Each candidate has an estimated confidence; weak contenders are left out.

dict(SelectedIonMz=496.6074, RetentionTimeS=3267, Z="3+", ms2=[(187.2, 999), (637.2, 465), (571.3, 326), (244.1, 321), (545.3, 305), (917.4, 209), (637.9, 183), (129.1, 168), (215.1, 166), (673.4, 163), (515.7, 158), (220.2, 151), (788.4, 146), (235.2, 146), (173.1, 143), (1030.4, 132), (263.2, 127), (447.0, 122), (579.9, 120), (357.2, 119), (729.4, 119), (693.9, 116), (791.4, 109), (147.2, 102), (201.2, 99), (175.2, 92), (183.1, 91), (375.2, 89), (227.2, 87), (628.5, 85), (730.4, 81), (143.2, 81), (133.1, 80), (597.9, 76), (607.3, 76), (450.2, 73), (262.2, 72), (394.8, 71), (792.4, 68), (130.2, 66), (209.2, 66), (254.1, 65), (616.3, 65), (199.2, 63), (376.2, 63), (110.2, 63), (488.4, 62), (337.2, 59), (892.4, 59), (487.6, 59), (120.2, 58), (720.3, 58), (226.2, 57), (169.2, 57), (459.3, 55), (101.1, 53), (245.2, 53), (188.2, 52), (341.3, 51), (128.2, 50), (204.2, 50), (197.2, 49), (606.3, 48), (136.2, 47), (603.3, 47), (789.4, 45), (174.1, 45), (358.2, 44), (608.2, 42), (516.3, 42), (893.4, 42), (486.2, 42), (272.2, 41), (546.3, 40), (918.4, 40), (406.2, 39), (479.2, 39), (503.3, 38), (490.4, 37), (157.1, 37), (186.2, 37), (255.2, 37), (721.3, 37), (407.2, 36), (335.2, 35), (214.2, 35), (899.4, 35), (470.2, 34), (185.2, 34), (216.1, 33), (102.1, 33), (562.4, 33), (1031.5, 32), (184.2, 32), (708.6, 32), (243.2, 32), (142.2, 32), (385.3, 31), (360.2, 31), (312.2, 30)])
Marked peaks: y1-H2O (157.1); y1 (175.2); a2 (187.2); b2 (215.1); y2-H2O (244.1); y2 (262.2); y6++ (337.2); y3-H2O (357.2); y3 (375.2); y7++ (394.8); y8++ (459.3); y9++ (515.7); y5 (545.3); y5 M+1 (546.3); b5 (571.3); y10++ (579.9); y11++ (637.2); y6 (673.4); y12++ (693.9); y7 (788.4); y7 M+1 (789.4); y8 (917.4); y8 M+1 (918.4); y9 (1030.4); y9 M+1 (1031.5)
Peptide: TLDQLEDKGLISR [0.99]
Modifications: none
Error: +0.8 ppm
Matched intensity: 48%
Precursor neutral mass: 1486.800 Da
Residues whose order the peaks leave open: G9-L10

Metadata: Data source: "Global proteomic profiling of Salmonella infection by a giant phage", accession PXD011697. The sample under study is from Salmonella phage SPN3US. Proteolysis was carried out with trypsin. Spectrometer: Orbitrap Fusion Lumos. Low-resolution MS/MS; allow 0.5 m/z on fragment masses.